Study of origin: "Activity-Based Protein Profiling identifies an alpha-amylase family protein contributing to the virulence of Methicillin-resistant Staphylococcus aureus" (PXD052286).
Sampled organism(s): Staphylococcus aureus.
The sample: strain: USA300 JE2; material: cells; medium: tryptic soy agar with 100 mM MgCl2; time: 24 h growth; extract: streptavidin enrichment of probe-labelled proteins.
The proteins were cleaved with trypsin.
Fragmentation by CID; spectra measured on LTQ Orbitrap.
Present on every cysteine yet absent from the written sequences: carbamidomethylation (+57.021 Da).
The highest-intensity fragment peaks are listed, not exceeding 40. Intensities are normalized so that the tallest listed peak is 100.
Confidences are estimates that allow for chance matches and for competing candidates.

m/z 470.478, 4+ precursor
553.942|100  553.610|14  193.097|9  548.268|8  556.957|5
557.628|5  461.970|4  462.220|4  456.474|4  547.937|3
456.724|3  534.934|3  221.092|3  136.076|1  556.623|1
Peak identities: imm(Y) = 136.076
Match: MTDYVHQGIKEDDVTK, probability 60%; alternatively something unlisted, probability 40%
Measured neutral mass: 1877.883 Da